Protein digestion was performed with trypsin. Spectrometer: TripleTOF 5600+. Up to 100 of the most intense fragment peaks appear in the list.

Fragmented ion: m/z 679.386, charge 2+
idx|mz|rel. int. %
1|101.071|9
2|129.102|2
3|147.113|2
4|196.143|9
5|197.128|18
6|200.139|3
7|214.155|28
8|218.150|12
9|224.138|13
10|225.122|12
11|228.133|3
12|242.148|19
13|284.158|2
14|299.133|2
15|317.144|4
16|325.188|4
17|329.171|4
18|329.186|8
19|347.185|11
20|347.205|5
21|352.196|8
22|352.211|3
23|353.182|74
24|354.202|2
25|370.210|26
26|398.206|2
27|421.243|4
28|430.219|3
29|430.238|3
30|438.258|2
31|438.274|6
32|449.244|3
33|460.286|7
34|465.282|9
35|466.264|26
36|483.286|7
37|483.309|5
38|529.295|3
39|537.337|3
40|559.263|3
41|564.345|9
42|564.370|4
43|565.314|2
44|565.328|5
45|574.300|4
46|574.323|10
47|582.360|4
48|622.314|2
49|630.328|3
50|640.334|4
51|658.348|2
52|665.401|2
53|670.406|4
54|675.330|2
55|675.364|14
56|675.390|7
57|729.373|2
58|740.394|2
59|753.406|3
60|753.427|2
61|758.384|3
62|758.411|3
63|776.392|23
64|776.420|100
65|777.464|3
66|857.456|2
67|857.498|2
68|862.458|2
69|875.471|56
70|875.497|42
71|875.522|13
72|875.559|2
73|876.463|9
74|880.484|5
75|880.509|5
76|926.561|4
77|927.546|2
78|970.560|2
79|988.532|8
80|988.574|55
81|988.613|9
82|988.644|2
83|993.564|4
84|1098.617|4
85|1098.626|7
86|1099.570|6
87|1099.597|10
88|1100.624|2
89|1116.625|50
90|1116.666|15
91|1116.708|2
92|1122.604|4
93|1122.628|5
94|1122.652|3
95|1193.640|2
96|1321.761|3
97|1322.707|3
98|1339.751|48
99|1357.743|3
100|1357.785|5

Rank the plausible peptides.
#1 QLQLVTTNIEAK	99%

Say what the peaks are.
{"101.071": "a1", "129.102": "y1-H2O", "147.113": "y1", "200.139": "y2-H2O", "214.155": "a2", "218.150": "y2", "224.138": "b2-H2O", "225.122": "b2-NH3", "228.133": "internal NI", "242.148": "b2", "299.133": "internal TTN-H2O", "317.144": "internal TTN", "329.186": "y3-H2O", "352.196": "b3-H2O", "353.182": "b3-NH3", "370.210": "b3", "465.282": "b4-H2O", "466.264": "b4-NH3", "483.286": "b4", "564.345": "b5-H2O", "565.328": "b5-NH3", "574.323": "y5", "582.360": "b5", "658.348": "y6-NH3", "665.401": "b6-H2O", "675.364": "y6", "758.411": "y7-H2O", "776.420": "y7", "857.456": "y8-H2O", "875.471": "y8", "880.484": "b8-H2O", "970.560": "y9-H2O", "988.574": "y9", "993.564": "b9-H2O", "1098.617": "y10-H2O", "1099.597": "y10-NH3", "1116.625": "y10", "1122.604": "b10-H2O", "1193.640": "b11-H2O"}

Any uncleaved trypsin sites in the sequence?
None were missed.

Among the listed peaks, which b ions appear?
b2, b3, b4 and b5.

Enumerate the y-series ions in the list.
y1, y2, y5, y6, y7, y8, y9 and y10.

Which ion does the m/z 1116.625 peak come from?
For m/z 1116.625, the assignment is y10: the last 10 residues (QLVTTNIEAK), charge 1+.